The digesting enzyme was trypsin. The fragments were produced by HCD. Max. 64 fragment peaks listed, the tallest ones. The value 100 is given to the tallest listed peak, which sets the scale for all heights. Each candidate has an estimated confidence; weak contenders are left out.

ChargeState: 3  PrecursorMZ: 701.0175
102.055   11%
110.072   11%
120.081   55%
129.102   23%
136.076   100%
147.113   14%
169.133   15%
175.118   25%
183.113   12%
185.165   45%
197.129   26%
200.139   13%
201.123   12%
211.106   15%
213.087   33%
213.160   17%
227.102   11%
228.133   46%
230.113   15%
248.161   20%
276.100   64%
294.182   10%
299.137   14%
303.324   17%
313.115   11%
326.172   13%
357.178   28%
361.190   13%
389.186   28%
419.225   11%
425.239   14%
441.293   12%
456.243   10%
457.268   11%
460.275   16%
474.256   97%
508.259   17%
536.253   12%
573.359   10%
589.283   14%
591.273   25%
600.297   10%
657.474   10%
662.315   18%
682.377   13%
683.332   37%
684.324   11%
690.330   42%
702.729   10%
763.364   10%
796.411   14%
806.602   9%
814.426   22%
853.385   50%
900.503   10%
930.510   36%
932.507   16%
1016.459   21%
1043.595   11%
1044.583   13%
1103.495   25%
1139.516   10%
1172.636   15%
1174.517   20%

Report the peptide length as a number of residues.
The peptide has 19 residues.

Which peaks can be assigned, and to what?
147.11: y1 +K; 248.16: y2 +T; 474.26: y4 +PE; 589.28: y5 +D; 690.33: y6 +T; 853.39: y7 +Y; 1016.46: y8 +Y; 1103.50: y9 +S; 1174.52: y10 +A; 228.13: b2 +IN; 600.30: b6; 814.43: b8 +TL; 129.10: y1-18; 456.24: y4-18; 211.11: b2-17; 683.33: b7-18; 684.32: b7-17; 796.41: b8-18; 200.14: a2; 183.11: int(TV-18); 201.12: int(TV); 213.09: int(DP); 227.10: int(PE); 102.06: immonium E; 136.08: immonium Y

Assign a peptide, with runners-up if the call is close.
INDTVGTLIASYYTDPETK
P(correct): 99%

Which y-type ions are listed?
y1, y2, y4, y5, y6, y7, y8, y9 and y10.

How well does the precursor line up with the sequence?
Computed m/z 701.0160, giving +2.1 ppm error.